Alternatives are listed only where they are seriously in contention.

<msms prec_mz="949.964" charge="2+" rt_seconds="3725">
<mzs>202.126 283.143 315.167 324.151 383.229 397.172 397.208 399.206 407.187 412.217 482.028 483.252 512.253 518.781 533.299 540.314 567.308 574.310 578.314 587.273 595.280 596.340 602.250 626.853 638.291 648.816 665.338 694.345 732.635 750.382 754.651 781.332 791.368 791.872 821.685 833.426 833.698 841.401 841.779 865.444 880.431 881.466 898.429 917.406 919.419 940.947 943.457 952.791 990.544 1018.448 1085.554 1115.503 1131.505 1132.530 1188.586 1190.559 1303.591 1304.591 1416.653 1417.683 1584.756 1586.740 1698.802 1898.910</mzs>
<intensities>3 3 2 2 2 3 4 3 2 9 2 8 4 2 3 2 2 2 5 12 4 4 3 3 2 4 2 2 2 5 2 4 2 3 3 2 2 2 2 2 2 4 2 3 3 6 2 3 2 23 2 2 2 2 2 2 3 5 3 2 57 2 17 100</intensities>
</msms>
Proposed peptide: SLNPALDGLTC(+57.02)GLTSHDK, probability 99%
Elemental formula: C79H131N23O29S
Monoisotopic mass: 1897.9204 Da
Matched intensity: 73%
Bonds covered: 10 of 17
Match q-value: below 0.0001
Protein: WD repeat domain 47 (WDR47, A0AAA9TQT5)
Protein's organism: Bos taurus
Observed mass: 1897.913 Da
Residues the ladder does not order: S1-L2, G8-L9, C11-L13, T14-S15, H16-K18
Peak assignments: p (1898.910); y15 (1584.756); y9 (1018.448); y16 (1698.802); y5 (587.273); b4 (412.217); b5 (483.252); p-H2O 2+ (940.947); b8-H2O (750.382); y12 M+1 (1304.591); b6 (596.340); b9 (881.466); internal-PALD (397.208); y8 (917.406); y12 (1303.591); y3 (399.206); y13 (1416.653); internal-PALDGL (567.308); y11 (1188.586); y16-NH3 2+ (841.401); b7-NH3 (694.345); b3 (315.167)

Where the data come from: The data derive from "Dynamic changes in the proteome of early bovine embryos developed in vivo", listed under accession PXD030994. In terms of species, the sample is from Bos taurus. Experimental condition: strain: Holstein (donor dams); material: pooled embryos; setting: developed in vivo; time: 8-12 cell stage. Proteolysis: trypsin. Instrument used: timsTOF Pro.